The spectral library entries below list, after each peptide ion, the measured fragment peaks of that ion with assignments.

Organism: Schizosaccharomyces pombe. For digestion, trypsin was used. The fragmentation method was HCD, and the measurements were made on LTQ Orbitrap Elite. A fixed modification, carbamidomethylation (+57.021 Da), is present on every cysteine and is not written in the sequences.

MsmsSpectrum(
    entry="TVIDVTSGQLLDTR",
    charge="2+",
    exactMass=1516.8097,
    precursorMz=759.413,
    peakList={122.397: 16, 130.420: 16, 131.083: 17, 132.733: 15, 133.845: 23, 145.269: 19, 159.976: 19, 162.496: 17, 167.185: 17, 173.128: (459, "a(2)"), 175.119: (33, "y(1)"), 184.139: 15, 187.074: 18, 187.108: 20, 191.677: 20, 201.123: (604, "b(2)"), 204.180: 19, 229.119: (73, "int. ID"), 229.743: 19, 269.187: 42, 276.166: (178, "y(2)"), 300.193: 29, 314.207: (119, "b(3)"), 328.186: (75, "int. VID"), 331.619: 20, 358.794: 21, 378.586: 21, 391.192: (119, "y(3)"), 397.210: 45, 411.222: (81, "b(4)-H2O"), 415.217: 47, 429.235: (410, "b(4)"), 434.781: 19, 484.267: 20, 484.786: 21, 500.308: (76, "a(5)"), 504.273: (81, "y(4)"), 510.289: (87, "b(5)-H2O"), 512.269: 24, 516.266: 21, 528.305: (123, "b(5)"), 545.302: (43, "y(10) 2+"), 566.514: 20, 576.406: 19, 585.961: 22, 593.345: 38, 611.337: (43, "b(6)-H2O"), 617.362: (100, "y(5)"), 629.352: (50, "b(6)"), 650.350: (47, "y(12)-H2O 2+"), 659.351: (177, "y(12) 2+"), 732.736: 22, 741.358: 57, 744.982: 31, 745.420: (50, "y(6)"), 750.406: (69, "prec-H2O 2+"), 750.834: 32, 777.375: 34, 802.442: (338, "y(7)"), 804.437: 39, 860.488: 33, 889.331: 23, 889.472: (534, "y(8)"), 922.961: 39, 927.489: 36, 929.455: 22, 958.447: 22, 972.505: (60, "y(9)-H2O"), 975.904: 33, 990.519: (999, "y(9)"), 1014.532: 44, 1089.586: (286, "y(10)"), 1096.577: 32, 1204.616: (670, "y(11)"), 1317.699: (450, "y(12)"), 1370.482: 23, 1380.619: 22}
)
Match confidence: near certain, 99%

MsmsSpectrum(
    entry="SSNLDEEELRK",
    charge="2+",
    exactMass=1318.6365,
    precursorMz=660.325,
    peakList={127.941: 16, 128.906: 16, 129.067: 17, 129.102: (56, "y(1)-H2O"), 133.811: 16, 136.948: 15, 147.076: (70, "a(2)"), 147.112: (83, "y(1)"), 158.111: 15, 161.449: 15, 169.913: 17, 175.071: (108, "b(2)"), 181.508: 18, 199.620: 17, 200.139: (93, "int. NL-CO"), 201.571: 19, 202.082: (21, "int. SN"), 219.719: 22, 228.136: (50, "int. NL"), 244.165: 44, 261.119: (54, "a(3)"), 269.310: 20, 271.105: (40, "b(3)-H2O"), 289.114: (443, "b(3)"), 290.657: 16, 303.214: (106, "y(2)"), 310.998: 19, 322.203: 17, 343.161: (41, "int. NLD"), 344.157: 20, 374.204: (133, "a(4)"), 402.197: (170, "b(4)"), 416.298: (122, "y(3)"), 418.210: 26, 459.730: (38, "y(7) 2+"), 464.103: 21, 499.217: (41, "b(5)-H2O"), 500.200: (49, "b(5)-NH3"), 516.272: (139, "y(8) 2+"), 517.224: (144, "b(5)"), 529.241: 18, 545.337: (118, "y(4)"), 546.349: 32, 550.785: 31, 564.780: (77, "y(9)-NH3 2+"), 573.292: (504, "y(9) 2+"), 587.273: (42, "b(10) 2+"), 616.811: (233, "y(10) 2+"), 622.299: 82, 622.793: 27, 627.800: 29, 629.251: 48, 633.800: 60, 638.833: 35, 642.318: 37, 642.813: 123, 645.318: 21, 646.268: (21, "b(6)"), 650.762: 42, 651.326: 258, 651.820: 449, 674.382: (196, "y(5)"), 772.349: 30, 775.310: (39, "b(7)"), 785.411: (32, "y(6)-H2O"), 803.425: (387, "y(6)"), 826.101: 20, 866.122: 22, 872.591: 21, 900.437: (63, "y(7)-H2O"), 905.343: 20, 918.452: (999, "y(7)"), 1031.536: (287, "y(8)"), 1128.544: (45, "y(9)-NH3"), 1145.579: (112, "y(9)"), 1146.569: 63, 1173.517: 64, 1174.536: 40, 1191.536: 55, 1217.002: 27, 1282.610: 35, 1323.047: 21}
)
Match confidence: near certain, 99%

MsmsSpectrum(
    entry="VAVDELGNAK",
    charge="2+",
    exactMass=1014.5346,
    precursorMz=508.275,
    peakList={129.102: (15, "y(1)-H2O"), 143.118: (547, "a(2)"), 147.113: (23, "y(1)"), 159.092: 31, 169.098: 11, 170.060: 24, 171.113: (896, "b(2)"), 187.108: (154, "int. VD-CO"), 215.103: (117, "int. VD"), 218.150: (30, "y(2)"), 225.160: 71, 245.077: (17, "int. DE"), 270.181: (89, "b(3)"), 286.140: (28, "int. AVD"), 288.134: 11, 316.128: 14, 332.193: (33, "y(3)"), 344.145: (46, "int. VDE"), 372.186: (14, "y(4)-NH3"), 385.207: (39, "b(4)"), 389.214: (166, "y(4)"), 415.182: (37, "int. AVDE"), 423.222: (131, "y(8) 2+"), 457.230: (12, "int. VDEL"), 458.741: (20, "y(9) 2+"), 486.257: (11, "a(5)"), 491.245: 14, 499.268: (10, "prec-H2O 2+"), 500.247: 47, 502.298: (157, "y(5)"), 514.250: (22, "b(5)"), 528.269: 18, 558.260: 16, 600.264: 18, 613.331: (21, "y(6)-H2O"), 631.341: (222, "y(6)"), 686.318: 27, 699.331: 20, 701.395: 54, 728.356: (28, "y(7)-H2O"), 729.346: (21, "y(7)-NH3"), 737.345: 17, 746.368: (881, "y(7)"), 801.345: 93, 827.421: (19, "y(8)-H2O"), 828.420: 22, 830.438: 33, 845.436: (999, "y(8)"), 845.549: 16, 899.456: 11, 916.473: (464, "y(9)")}
)
Match confidence: near certain, 99%

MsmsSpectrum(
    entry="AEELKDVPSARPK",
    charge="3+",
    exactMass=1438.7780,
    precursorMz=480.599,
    peakList={128.388: 26, 129.102: (119, "y(1)-H2O"), 132.653: 34, 141.063: 25, 155.082: 30, 165.938: 29, 173.092: (548, "a(2)"), 175.119: 34, 185.701: 26, 186.924: 25, 193.537: 30, 201.087: (426, "b(2)"), 225.098: 27, 242.189: 32, 247.397: 26, 272.174: 80, 274.153: 62, 278.277: 29, 279.757: 26, 319.196: (44, "y(6)-H2O 2+"), 328.197: (999, "y(6) 2+"), 330.132: (108, "b(3)"), 333.327: 38, 343.196: (36, "int. KDV"), 343.670: (32, "b(6) 2+"), 375.654: 31, 377.733: (81, "y(7) 2+"), 379.206: 255, 383.917: 27, 384.643: 35, 413.910: (37, "y(11) 3+"), 419.989: 30, 423.643: 36, 437.572: 27, 440.192: 81, 441.667: 46, 442.158: 28, 443.215: (60, "b(4)"), 448.208: 38, 448.703: 604, 450.671: 371, 450.919: 56, 451.167: 215, 456.700: 37, 456.924: (104, "y(12) 3+"), 463.176: 58, 465.695: 36, 471.301: (159, "y(4)"), 471.683: 683, 472.678: 66, 474.597: (218, "prec-H2O 3+"), 486.257: (54, "int. ELKD"), 499.294: (163, "y(9) 2+"), 504.430: 37, 555.833: (152, "y(10) 2+"), 557.329: 59, 558.334: (517, "y(5)"), 585.322: 81, 598.818: (64, "b(11) 2+"), 599.584: 34, 611.353: (271, "y(11)-H2O 2+"), 620.356: (542, "y(11) 2+"), 637.379: (49, "y(6)-H2O"), 638.357: (49, "y(6)-NH3"), 655.388: (861, "y(6)"), 675.872: (108, "y(12)-H2O 2+"), 684.882: (183, "y(12) 2+"), 686.335: (534, "b(6)"), 758.405: 64, 785.402: (462, "b(7)"), 869.475: (58, "y(8)"), 903.364: 33, 922.418: 977, 1064.552: 46, 1097.226: 45, 1172.434: 38, 1265.028: 35}
)
Match confidence: near certain, 99%